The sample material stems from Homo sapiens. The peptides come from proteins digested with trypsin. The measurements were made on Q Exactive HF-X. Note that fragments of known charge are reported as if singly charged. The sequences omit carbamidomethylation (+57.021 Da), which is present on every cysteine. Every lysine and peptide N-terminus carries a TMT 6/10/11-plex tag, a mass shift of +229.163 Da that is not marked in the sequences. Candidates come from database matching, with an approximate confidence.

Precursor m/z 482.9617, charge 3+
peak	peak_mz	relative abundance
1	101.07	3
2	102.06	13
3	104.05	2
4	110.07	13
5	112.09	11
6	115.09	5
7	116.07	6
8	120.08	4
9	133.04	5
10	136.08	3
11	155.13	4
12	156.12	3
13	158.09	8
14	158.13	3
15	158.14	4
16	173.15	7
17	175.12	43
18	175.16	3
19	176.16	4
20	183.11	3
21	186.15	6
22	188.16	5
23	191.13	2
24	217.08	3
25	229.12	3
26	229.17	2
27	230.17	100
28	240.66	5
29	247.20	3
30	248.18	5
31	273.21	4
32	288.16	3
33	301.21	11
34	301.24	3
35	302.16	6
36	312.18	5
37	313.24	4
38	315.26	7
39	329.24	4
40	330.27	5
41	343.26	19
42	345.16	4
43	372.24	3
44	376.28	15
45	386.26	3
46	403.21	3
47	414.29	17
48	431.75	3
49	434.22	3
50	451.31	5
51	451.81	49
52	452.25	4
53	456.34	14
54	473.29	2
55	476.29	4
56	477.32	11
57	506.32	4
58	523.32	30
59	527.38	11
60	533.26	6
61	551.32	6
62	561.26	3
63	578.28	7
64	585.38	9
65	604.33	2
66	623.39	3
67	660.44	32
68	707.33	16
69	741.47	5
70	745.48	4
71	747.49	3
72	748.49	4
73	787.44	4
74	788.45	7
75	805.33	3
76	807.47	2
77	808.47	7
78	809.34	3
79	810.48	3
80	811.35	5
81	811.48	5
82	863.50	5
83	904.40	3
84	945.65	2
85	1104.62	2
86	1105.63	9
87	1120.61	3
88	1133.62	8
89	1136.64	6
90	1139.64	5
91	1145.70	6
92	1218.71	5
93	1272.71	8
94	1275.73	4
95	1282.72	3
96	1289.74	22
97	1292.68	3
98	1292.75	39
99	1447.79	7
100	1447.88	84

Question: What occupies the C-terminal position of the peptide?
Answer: It is arginine (R).

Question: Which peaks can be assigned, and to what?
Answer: Imm-Q = 101.07 | Imm-E = 102.06 | Imm-R-17 = 112.09 | y1-17 = 158.09 | y1 = 175.12 | intact tag = 230.17 | a1 = 315.26 | b1 = 343.26 | y5^2 = 431.75 | b2 = 456.34 | b3 = 585.38 | y3 = 660.44 | b5 = 787.44 | y7 = 1104.62

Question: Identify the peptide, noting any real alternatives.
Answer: LLESDKQR - good, 90%

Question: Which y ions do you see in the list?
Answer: y1, y3, y5 and y7.

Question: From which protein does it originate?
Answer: Syntaxin-binding protein 4 (STXBP4, Q6ZWJ1), residues 318 to 325.

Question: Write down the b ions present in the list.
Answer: b1, b2, b3 and b5.